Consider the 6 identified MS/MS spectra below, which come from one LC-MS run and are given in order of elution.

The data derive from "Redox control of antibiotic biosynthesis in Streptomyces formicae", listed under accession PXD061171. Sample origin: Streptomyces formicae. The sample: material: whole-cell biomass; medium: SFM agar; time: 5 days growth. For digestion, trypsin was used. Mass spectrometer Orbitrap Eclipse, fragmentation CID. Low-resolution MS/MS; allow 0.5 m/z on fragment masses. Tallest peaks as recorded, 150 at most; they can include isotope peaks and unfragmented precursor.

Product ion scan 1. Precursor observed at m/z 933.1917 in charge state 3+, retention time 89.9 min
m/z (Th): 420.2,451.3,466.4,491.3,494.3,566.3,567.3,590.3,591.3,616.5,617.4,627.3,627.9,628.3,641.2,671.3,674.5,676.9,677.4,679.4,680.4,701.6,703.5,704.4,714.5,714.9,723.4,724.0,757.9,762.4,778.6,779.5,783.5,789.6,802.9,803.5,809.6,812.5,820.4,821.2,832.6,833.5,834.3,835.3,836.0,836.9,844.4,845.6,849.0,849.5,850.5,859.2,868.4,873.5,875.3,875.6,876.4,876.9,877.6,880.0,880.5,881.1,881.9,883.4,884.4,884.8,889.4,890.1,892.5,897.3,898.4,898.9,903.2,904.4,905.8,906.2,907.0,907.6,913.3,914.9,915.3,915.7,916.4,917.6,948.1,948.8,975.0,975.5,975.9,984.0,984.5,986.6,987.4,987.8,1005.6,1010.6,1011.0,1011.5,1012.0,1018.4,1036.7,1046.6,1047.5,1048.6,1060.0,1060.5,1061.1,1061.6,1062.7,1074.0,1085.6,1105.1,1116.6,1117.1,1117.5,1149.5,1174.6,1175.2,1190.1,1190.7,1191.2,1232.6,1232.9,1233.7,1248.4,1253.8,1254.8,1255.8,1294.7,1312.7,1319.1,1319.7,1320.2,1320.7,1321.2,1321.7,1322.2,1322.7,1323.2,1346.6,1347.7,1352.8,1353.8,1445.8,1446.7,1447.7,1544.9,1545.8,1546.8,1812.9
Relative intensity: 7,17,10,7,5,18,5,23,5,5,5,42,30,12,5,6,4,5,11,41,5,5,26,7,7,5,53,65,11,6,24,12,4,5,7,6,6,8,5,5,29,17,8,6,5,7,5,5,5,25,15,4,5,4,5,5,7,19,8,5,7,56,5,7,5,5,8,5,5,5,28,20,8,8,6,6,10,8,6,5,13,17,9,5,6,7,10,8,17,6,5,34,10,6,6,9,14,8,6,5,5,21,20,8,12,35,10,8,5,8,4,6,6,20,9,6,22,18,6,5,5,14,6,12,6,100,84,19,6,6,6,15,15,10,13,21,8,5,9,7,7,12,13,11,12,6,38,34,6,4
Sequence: (+304.21)-DAVIEVDGENVVPAVHAVLDK(+304.21)
Estimated confidence: 0.99
Competing matches: n/a
Chemical formula: C112[13C]14H207N27[15N]4O39 | Precursor error: +0.5 ppm | Backbone bonds with an ion: 15 of 20 | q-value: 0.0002 | Taxon: Streptomyces formicae
Annotated peaks:
451.3  y1
566.3  y2
679.4  y3
778.6  y4
849.5  y5
986.6  y6
1253.8  y9
627.3  y9^2+
1352.8  y10
677.4  y10^2+
783.5  y12^2+
876.9  y14^2+
420.2  b1
491.3  b2
590.3  b3
703.5  b4
1046.6  b7
1232.6  b9
1346.6  b10
1445.8  b11
723.4  b11^2+
1544.9  b12
1010.6  b17^2+
1060.5  b18^2+
1117.1  b19^2+
812.5  b13-H2O^2+
832.6  b5 or y5-NH3
567.3  y2 iso1
591.3  b3 iso1
680.4  y3 iso1
704.4  b4 iso1
779.5  y4 iso1
850.5  y5 iso1
987.4  y6 iso1
1254.8  y9 iso1
1545.8  b12 iso1

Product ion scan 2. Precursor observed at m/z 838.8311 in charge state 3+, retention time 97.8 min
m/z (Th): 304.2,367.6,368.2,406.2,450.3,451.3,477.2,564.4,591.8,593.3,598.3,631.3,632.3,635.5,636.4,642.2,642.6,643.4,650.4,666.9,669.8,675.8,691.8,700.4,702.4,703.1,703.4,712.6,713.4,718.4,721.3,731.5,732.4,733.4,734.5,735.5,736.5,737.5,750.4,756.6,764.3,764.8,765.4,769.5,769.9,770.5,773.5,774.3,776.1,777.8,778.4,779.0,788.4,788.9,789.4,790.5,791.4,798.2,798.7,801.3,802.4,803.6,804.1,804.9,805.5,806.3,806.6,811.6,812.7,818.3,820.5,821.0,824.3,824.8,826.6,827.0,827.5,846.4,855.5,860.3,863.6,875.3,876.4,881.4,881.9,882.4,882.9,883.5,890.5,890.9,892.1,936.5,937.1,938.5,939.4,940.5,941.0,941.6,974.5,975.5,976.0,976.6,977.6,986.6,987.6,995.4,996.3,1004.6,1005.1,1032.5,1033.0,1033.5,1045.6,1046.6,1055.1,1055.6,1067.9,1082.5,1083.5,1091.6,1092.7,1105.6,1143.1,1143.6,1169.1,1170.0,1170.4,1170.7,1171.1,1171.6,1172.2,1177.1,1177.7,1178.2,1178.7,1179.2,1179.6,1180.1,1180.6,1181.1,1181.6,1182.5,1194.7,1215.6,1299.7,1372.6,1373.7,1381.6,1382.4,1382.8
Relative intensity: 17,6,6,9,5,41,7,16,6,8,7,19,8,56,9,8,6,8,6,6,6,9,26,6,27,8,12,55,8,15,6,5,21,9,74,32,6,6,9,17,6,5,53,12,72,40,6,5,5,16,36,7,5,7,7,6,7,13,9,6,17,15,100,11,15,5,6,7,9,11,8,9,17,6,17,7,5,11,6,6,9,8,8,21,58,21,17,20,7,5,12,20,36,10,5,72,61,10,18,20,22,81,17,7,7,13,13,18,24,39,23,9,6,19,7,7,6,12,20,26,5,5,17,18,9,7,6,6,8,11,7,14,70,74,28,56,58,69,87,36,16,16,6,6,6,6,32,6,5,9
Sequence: (+304.21)-TTPQPPIRLDDLIDAIK(+304.21)
Estimated confidence: 0.99
Competing matches: n/a
Chemical formula: C101[13C]14H194N24[15N]4O33 | Precursor error: +0.0 ppm | Backbone bonds with an ion: 11 of 16 | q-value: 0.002 | Taxon: Streptomyces formicae
Annotated peaks:
451.3  y1
564.4  y2
635.5  y3
750.4  y4
863.6  y5
976.6  y6
1091.6  y7
892.1  y13^2+
1004.6  y15^2+
1055.1  y16^2+
406.2  b1
732.4  b4
598.3  b8^2+
712.6  b10^2+
769.9  b11^2+
826.6  b12^2+
940.5  b14^2+
976.0  b15^2+
1032.5  b16^2+
636.4  y3 iso1
733.4  b4 iso1
977.6  y6 iso1
1092.7  y7 iso1

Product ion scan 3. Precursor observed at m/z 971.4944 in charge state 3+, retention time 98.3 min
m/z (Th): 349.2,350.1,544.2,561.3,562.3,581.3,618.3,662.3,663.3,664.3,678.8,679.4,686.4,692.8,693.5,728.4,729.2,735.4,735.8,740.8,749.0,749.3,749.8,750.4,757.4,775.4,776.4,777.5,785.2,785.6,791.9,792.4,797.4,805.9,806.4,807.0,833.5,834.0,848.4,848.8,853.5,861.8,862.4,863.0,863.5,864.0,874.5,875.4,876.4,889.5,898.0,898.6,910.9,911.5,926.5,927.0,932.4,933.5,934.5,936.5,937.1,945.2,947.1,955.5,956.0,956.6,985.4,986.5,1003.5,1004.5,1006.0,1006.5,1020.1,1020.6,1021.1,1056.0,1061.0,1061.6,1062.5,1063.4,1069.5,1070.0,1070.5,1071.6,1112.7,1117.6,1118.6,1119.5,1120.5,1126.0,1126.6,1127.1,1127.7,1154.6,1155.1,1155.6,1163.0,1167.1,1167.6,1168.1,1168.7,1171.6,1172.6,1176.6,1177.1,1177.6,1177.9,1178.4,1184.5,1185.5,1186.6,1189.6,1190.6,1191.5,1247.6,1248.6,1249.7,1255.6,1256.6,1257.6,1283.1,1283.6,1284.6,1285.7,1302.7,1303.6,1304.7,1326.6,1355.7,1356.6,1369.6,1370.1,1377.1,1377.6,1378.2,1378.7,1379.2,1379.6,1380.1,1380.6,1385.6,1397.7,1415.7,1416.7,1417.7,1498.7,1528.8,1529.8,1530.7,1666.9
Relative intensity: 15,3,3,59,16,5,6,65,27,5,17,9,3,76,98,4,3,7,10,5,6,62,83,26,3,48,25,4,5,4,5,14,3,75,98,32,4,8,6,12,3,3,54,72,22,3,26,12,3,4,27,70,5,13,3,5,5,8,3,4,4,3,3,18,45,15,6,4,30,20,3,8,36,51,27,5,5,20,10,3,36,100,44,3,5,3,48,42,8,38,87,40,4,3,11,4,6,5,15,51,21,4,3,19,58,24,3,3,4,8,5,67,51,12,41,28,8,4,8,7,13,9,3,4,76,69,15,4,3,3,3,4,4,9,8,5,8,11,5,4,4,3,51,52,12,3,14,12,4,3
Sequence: (+304.21)-FEFGFEGEHLILADEVLTPDSSR
Estimated confidence: 0.99
Competing matches: n/a
Chemical formula: C126[13C]7H199N29[15N]2O42 | Precursor error: +1.7 ppm | Backbone bonds with an ion: 14 of 22 | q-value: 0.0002 | Taxon: Streptomyces formicae
Annotated peaks:
349.2  y3
561.3  y5
662.3  y6
775.4  y7
874.5  y8
1003.5  y9
1189.6  y11
1302.7  y12
1415.7  y13
1528.8  y14
833.5  y15^2+
926.5  y17^2+
581.3  b2
728.4  b3
1061.6  b6
1247.6  b8
692.8  b9^2+
749.3  b10^2+
805.9  b11^2+
862.4  b12^2+
955.5  b14^2+
1020.1  b15^2+
1070.0  b16^2+
1126.6  b17^2+
1177.1  b18^2+
1283.1  b20^2+
544.2  y5-NH3
1171.6  y11-H2O
1285.7  y12-NH3
1397.7  y13-H2O
1167.6  b18-H2O^2+
898.0  y16^2+ or b13^2+
1118.6  y10 or b7
350.1  y3 iso1
562.3  y5 iso1
663.3  y6 iso1
776.4  y7 iso1
875.4  y8 iso1
1004.5  y9 iso1
1062.5  b6 iso1
1190.6  y11 iso1
1248.6  b8 iso1
1303.6  y12 iso1
1416.7  y13 iso1
1529.8  y14 iso1

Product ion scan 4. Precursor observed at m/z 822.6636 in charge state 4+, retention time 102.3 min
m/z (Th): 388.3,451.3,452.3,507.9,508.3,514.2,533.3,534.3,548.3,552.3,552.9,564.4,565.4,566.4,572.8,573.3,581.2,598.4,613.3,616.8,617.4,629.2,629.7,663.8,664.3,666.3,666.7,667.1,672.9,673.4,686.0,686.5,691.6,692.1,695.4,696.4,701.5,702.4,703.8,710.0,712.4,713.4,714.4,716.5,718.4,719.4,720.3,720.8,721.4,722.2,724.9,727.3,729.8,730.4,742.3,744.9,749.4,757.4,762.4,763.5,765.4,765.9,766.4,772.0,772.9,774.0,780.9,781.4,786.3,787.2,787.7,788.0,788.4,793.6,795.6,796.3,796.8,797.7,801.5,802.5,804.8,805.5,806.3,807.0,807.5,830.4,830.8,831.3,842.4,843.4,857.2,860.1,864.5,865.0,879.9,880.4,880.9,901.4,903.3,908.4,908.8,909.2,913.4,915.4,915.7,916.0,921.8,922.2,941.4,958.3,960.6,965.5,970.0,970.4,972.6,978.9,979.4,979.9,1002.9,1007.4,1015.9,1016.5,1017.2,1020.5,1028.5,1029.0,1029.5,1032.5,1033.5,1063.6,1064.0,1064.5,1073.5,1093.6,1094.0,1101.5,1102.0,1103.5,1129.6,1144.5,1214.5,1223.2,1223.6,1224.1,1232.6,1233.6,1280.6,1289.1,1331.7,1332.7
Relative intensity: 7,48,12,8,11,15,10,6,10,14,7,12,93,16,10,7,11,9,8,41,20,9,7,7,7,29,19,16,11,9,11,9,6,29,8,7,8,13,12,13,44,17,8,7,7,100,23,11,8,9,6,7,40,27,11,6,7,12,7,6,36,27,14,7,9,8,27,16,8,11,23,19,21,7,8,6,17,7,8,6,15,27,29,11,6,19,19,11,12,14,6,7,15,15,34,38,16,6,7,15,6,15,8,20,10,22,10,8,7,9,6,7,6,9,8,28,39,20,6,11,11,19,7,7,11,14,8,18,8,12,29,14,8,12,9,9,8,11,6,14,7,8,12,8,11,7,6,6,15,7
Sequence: (+304.21)-DIWPSEAEVNDVVANSIGEDMFNK(+304.21)
Estimated confidence: 0.99
Competing matches: n/a
Chemical formula: C132[13C]14H225N31[15N]4O48S | Precursor error: -1.8 ppm | Backbone bonds with an ion: 18 of 23 | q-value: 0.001 | Taxon: Streptomyces formicae
Annotated peaks:
451.3  y1
565.4  y2
712.4  y3
843.4  y4
958.3  y5
1144.5  y7
729.8  y10^2+
765.4  y11^2+
864.5  y13^2+
922.2  y14^2+
979.4  y15^2+
1028.5  y16^2+
533.3  b2
719.4  b3
1032.5  b6
1103.5  b7
1232.6  b8
616.8  b8^2+
1331.7  b9
830.4  b12^2+
880.4  b13^2+
915.7  b14^2+
972.6  b15^2+
1223.2  b20^2+
452.3  y1 iso1
566.4  y2 iso1
713.4  y3 iso1
720.3  b3 iso1
1033.5  b6 iso1
1233.6  b8 iso1
1332.7  b9 iso1

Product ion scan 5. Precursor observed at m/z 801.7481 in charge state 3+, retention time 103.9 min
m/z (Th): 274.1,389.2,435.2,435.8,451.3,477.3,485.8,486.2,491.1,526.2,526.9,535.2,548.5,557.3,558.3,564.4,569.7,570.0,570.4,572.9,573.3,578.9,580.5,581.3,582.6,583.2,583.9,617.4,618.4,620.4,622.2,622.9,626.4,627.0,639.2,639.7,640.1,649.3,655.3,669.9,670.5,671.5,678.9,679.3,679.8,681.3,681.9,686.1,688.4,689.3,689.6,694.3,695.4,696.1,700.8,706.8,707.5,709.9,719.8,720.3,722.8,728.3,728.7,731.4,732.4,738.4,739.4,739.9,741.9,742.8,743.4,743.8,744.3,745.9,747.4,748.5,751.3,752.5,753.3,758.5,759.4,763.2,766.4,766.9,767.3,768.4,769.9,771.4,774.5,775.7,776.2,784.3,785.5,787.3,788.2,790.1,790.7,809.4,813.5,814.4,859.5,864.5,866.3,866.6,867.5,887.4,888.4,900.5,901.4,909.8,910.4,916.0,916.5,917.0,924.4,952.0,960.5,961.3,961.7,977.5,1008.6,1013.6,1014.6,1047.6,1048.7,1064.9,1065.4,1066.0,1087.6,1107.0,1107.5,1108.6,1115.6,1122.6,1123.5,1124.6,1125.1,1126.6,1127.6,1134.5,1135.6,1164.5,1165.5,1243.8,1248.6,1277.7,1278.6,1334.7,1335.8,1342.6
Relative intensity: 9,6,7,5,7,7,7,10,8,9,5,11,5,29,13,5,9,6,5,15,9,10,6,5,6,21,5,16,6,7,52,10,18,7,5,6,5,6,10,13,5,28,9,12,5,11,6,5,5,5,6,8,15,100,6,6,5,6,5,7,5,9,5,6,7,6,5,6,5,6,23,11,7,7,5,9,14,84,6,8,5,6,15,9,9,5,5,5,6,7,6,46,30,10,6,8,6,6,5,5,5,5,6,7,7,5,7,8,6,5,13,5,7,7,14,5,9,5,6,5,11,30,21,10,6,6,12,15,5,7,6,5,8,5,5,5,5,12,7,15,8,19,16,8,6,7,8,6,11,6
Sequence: (+304.21)-ETYDFFGLIFDGHPALTR
Estimated confidence: 0.90
Competing matches: n/a
Chemical formula: C107[13C]7H164N24[15N]2O31 | Precursor error: -0.3 ppm | Backbone bonds with an ion: 11 of 17 | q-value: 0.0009 | Taxon: Streptomyces formicae
Annotated peaks:
389.2  y3
557.3  y5
694.3  y6
751.3  y7
1013.6  y9
1126.6  y10
535.2  b2
813.5  b4
960.5  b5
1107.5  b6
1164.5  b7
1277.7  b8
696.1  b9^2+
924.4  b13^2+
558.3  y5 iso1
961.3  b5 iso1
1014.6  y9 iso1
1108.6  b6 iso1
1127.6  y10 iso1
1165.5  b7 iso1

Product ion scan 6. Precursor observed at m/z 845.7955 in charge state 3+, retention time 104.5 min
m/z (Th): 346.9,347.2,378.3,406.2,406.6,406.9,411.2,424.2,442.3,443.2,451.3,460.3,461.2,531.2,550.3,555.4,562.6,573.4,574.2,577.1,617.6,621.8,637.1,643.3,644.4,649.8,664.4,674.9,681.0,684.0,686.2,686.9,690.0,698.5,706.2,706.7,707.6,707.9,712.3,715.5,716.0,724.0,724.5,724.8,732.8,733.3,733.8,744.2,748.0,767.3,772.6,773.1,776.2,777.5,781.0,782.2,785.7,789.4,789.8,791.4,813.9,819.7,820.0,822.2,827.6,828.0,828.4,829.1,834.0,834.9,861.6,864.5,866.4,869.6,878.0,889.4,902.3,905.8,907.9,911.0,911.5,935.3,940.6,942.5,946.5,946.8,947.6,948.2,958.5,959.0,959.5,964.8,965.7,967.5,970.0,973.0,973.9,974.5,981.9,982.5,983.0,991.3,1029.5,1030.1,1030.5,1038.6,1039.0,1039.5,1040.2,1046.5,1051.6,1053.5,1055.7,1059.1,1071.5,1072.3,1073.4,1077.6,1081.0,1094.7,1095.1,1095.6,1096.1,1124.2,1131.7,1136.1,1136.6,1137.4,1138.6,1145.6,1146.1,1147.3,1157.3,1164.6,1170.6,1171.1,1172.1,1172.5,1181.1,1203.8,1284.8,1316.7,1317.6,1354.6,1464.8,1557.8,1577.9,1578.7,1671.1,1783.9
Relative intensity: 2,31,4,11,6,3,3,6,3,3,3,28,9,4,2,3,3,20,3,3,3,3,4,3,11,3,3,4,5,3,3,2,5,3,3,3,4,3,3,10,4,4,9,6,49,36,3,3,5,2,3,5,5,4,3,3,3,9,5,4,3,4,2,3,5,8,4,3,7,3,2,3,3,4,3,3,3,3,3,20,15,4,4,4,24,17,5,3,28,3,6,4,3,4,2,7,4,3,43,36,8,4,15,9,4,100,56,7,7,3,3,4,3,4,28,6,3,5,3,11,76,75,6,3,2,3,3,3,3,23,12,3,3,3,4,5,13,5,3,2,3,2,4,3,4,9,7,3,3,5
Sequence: (+304.21)-TPGFTGADLSNVLNEAALLTAR
Estimated confidence: 0.90
Competing matches: n/a
Chemical formula: C105[13C]7H184N28[15N]2O36 | Precursor error: -0.7 ppm | Backbone bonds with an ion: 14 of 21 | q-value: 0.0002 | Taxon: Streptomyces formicae
Annotated peaks:
347.2  y3
460.3  y4
573.4  y5
644.4  y6
715.5  y7
958.5  y9
1071.5  y10
1170.6  y11
1284.8  y12
864.5  y17^2+
406.2  b1
1051.6  b8
1164.6  b9
1464.8  b12
732.8  b12^2+
1577.9  b13
789.4  b13^2+
911.0  b15^2+
946.5  b16^2+
981.9  b17^2+
1038.6  b18^2+
1095.1  b19^2+
1145.6  b20^2+
442.3  y4-H2O
555.4  y5-H2O
1029.5  b18-H2O^2+
1172.1  b21-H2O^2+
378.3  a1
461.2  y4 iso1
574.2  y5 iso1
1072.3  y10 iso1
1578.7  b13 iso1